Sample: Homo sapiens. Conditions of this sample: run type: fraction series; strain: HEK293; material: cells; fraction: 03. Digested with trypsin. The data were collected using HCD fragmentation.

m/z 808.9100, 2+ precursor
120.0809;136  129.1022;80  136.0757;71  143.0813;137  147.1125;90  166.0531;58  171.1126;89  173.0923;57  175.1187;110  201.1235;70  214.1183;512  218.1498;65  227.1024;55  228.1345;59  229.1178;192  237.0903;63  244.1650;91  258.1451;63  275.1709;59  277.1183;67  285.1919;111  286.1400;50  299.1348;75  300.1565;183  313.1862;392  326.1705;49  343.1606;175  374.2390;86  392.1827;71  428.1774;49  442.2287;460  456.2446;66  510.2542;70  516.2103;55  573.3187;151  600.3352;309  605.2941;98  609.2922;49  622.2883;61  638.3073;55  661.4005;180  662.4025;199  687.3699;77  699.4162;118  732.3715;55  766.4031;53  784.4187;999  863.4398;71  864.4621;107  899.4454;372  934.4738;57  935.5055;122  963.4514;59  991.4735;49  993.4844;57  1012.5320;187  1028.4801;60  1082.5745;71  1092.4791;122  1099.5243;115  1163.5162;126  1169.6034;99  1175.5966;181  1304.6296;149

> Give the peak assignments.
y1 147.1125, y2 275.1709, y3 374.2390, y5 600.3352, y6 687.3699, y7 784.4187, y8 899.4454, y9 1012.5320, y10 1175.5966, y11 1304.6296, b1 143.0813, b2 214.1183, b3 313.1862, b4 442.2287, b5 605.2941, y1-H2O 129.1022, y2-NH3 258.1451, y7-H2O 766.4031, a3 285.1919, AV internal 171.1126, VE-CO internal 201.1235, PE internal 227.1024, VQ internal 228.1345, VE internal 229.1178, AVE internal 300.1565, LDP internal 326.1705, VEY internal 392.1827, PSPEV internal 510.2542, imm. Y 136.0757

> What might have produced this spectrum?
* [Carbamyl]-VAVEYLDPSPEVQK - 99%

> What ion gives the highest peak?
The peak at m/z 784.4187 is y7: the last 7 residues (PSPEVQK), charge 1+.

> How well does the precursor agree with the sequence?
Taking 808.9120 as the calculated m/z, the error equals -2.4 ppm.

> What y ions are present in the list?
y1, y2, y3, y5, y6, y7, y8, y9, y10 and y11.